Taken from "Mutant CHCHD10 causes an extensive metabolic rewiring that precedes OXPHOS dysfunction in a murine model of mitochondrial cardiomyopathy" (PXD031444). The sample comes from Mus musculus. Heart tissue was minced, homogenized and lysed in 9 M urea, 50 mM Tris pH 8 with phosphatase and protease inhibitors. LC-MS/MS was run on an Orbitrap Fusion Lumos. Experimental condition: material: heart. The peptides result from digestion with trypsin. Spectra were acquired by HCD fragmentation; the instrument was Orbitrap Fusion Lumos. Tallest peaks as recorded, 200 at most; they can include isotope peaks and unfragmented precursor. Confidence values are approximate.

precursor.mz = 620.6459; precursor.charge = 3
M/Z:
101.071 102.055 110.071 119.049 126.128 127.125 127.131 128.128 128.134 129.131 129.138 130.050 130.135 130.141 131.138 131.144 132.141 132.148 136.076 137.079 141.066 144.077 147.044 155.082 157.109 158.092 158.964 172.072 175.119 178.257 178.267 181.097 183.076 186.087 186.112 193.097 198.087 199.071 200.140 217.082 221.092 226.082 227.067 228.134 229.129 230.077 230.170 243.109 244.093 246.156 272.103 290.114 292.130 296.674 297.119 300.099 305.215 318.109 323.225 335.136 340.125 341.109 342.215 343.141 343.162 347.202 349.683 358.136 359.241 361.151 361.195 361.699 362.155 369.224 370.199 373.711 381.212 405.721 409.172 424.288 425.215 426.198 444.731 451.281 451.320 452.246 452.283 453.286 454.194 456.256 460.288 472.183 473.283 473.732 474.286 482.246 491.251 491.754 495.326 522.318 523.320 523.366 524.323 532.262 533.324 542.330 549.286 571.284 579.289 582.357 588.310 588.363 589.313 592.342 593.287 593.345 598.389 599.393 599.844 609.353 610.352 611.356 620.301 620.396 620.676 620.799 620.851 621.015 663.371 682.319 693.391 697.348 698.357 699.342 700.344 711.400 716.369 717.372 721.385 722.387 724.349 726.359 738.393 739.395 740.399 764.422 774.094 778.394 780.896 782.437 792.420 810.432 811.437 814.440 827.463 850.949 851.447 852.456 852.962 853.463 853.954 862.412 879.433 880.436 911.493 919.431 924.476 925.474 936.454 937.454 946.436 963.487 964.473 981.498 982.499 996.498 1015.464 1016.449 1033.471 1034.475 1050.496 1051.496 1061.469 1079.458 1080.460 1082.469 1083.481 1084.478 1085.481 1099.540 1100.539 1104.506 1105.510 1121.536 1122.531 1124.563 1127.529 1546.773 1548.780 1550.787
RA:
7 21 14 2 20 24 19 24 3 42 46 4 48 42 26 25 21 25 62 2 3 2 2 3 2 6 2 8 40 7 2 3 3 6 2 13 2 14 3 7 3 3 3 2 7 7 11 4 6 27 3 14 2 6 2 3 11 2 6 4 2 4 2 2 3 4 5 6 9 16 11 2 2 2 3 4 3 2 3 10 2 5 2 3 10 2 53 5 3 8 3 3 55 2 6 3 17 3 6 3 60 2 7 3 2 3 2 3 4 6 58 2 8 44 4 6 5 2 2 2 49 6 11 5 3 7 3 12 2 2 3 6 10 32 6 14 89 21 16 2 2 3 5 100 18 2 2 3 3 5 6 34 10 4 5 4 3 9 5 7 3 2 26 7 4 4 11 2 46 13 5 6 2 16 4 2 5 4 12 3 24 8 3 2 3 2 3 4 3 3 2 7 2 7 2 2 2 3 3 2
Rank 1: [+304.2071]-FASEANGYQDNIAR
ID confidence: confident
Runners-up: nothing close
Formula: C74[13C]7H123N21[15N]2O27
Calculated mass: 1858.9134 Da
Intensity explained: 79%
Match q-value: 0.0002
Organism: Mus musculus
Fragment annotation: 101.071 -> imm(Q), 102.055 -> imm(E), 126.128 -> reporter, 127.125 -> reporter, 127.131 -> reporter, 128.128 -> reporter, 128.134 -> reporter, 129.131 -> reporter, 129.138 -> reporter, 130.135 -> reporter, 130.141 -> reporter, 131.138 -> reporter, 131.144 -> reporter, 132.141 -> reporter, 132.148 -> reporter, 136.076 -> imm(Y), 137.079 -> imm(Y) iso1, 144.077 -> internal NG-CO, 157.109 -> y1-H2O, 158.092 -> y1-NH3, 172.072 -> internal NG, 175.119 -> y1, 186.087 -> internal AN, 193.097 -> internal GY-CO, 199.071 -> internal SE-H2O, 200.140 -> internal NI-CO, 217.082 -> internal SE, 221.092 -> internal GY, 228.134 -> internal NI, 229.129 -> y2-NH3, 230.077 -> internal DN, 243.109 -> internal ANG, 244.093 -> internal QD, 246.156 -> y2, 292.130 -> internal YQ, 305.215 -> tag ion, 335.136 -> internal NGY, 342.215 -> y3-NH3, 343.162 -> internal DNI, 349.683 -> y6-H2O++, 358.136 -> internal QDN, 359.241 -> y3, 424.288 -> a1, 452.283 -> b1, 453.286 -> b1 iso1, 456.256 -> y4-NH3, 473.283 -> y4, 474.286 -> y4 iso1, 495.326 -> a2, 523.320 -> b2, 524.323 -> b2 iso1, 571.284 -> y5-NH3, 582.357 -> a3, 588.310 -> y5, 589.313 -> y5 iso1, 592.342 -> b3-H2O, 593.345 -> b3-H2O iso1, 610.352 -> b3, 611.356 -> b3 iso1, 698.357 -> y6-H2O, 699.342 -> y6-NH3, 700.344 -> y6-NH3 iso1, 711.400 -> a4, 716.369 -> y6, 717.372 -> y6 iso1, 721.385 -> b4-H2O, 722.387 -> b4-H2O iso1, 739.395 -> b4, 740.399 -> b4 iso1, 782.437 -> a5, 792.420 -> b5-H2O, 810.432 -> b5, 811.437 -> b5 iso1, 862.412 -> y7-NH3, 879.433 -> y7, 880.436 -> y7 iso1, 919.431 -> y8-NH3, 924.476 -> b6, 925.474 -> b6 iso1, 936.454 -> y8, 937.454 -> y8 iso1, 963.487 -> b7-H2O, 964.473 -> b7-NH3, 981.498 -> b7, 982.499 -> b7 iso1, 1033.471 -> y9-NH3, 1034.475 -> y9-NH3 iso1, 1050.496 -> y9, 1051.496 -> y9 iso1, 1104.506 -> y10-NH3, 1105.510 -> y10-NH3 iso1, 1121.536 -> y10, 1122.531 -> y10 iso1, 1127.529 -> b8-NH3